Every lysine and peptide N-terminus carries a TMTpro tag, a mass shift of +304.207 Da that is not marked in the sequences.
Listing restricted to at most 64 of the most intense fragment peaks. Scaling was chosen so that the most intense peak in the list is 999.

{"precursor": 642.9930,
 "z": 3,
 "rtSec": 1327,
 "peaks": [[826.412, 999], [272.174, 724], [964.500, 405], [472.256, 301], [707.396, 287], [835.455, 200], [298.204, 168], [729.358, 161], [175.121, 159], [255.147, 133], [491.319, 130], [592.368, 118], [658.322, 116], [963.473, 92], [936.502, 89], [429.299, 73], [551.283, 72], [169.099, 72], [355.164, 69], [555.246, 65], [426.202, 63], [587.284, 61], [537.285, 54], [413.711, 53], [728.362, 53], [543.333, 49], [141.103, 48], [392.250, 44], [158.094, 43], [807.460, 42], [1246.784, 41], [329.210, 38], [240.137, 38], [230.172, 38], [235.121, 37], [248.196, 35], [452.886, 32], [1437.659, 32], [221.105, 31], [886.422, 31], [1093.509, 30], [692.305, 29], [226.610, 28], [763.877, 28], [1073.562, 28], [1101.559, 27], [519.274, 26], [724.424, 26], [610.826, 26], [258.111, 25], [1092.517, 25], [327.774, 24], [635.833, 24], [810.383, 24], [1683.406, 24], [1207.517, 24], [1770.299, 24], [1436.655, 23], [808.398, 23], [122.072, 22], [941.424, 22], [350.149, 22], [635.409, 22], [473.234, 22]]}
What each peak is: 826.41 = y8; 272.17 = y2; 964.50 = b6; 472.26 = y4; 707.40 = b4; 835.46 = b5; 729.36 = y7; 175.12 = y1; 255.15 = y2-NH3; 491.32 = b2; 592.37 = b3; 658.32 = y6; 963.47 = y9; 936.50 = a6; 551.28 = b7²⁺; 169.10 = PA internal; 355.16 = PAAD internal; 555.25 = PAADAE internal; 426.20 = PAADA internal; 587.28 = y5; 413.71 = y8²⁺; 728.36 = b11²⁺; 141.10 = PA-CO internal; 392.25 = b1; 158.09 = y1-NH3; 807.46 = a5; 240.14 = PAA internal; 235.12 = HP internal; 1437.66 = y13 13C; 763.88 = b12²⁺; 1073.56 = a7; 1101.56 = b7; 258.11 = QE internal; 1092.52 = y10; 1436.66 = y13; 808.40 = y8-H2O; 473.23 = y9-H2O²⁺
Peptide call: SVTDQEHPAADAEPR (confidence 0.99)
Mass error: +8.7 ppm | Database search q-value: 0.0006 | Organism: Mus musculus | Neutral mass: 1925.957 Da

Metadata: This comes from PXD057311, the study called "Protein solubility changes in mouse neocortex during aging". organism=Mus musculus. The sample: run type: fraction series; material: neocortex; fraction: basic pH fraction 20. The digesting enzyme was trypsin. Instrument used: Orbitrap Exploris 480. Fragmentation used: HCD.